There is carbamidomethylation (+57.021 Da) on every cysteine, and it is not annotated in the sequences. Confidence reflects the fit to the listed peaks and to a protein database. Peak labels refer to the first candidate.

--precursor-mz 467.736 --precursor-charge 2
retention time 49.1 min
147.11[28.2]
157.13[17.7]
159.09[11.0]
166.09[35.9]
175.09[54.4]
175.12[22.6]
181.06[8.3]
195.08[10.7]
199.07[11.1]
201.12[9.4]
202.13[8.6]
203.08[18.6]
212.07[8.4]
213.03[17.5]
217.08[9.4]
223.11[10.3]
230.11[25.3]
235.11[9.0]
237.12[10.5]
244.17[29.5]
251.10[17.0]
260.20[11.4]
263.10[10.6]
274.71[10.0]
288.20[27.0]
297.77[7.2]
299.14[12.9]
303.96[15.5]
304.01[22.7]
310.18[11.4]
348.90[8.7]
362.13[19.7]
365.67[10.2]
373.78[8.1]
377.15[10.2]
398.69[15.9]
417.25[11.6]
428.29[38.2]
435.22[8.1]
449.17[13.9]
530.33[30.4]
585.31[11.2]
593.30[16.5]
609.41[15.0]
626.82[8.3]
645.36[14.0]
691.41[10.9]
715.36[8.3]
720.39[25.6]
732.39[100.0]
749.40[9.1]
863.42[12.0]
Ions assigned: 175.12 = y1; 288.20 = y2; 417.25 = y3; 530.33 = y4; 645.36 = y5; 732.39 = y6; 863.42 = y7; 203.08 = b2; 715.36 = y6-17; 175.09 = a2
Likeliest peptide: AMSDLELR, 99%
Formula: C38H67N11O14S | Calculated mass: 933.4590 Da | Intensity explained: 33% | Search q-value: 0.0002 | Protein match: Vasopressin-neurophysin 2-copeptin (AVP, P01180) | Protein's organism: Bos taurus | Observed mass: 933.457 Da | Residues the ladder does not order: none

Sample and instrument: Sample origin: Bos taurus. Tissue homogenised with beads, protein extracted and digested with the PreOmics iST kit; peptides in 3% acetonitrile/0.1% formic acid analysed by label-free nanoLC-MS/MS on an M-Class UPLC coupled to a Q Exactive HF-X; MaxQuant/Andromeda search. Sample details: material: hypothalamic arcuate nucleus. The proteins underwent trypsin digestion. Fragmentation was done with HCD.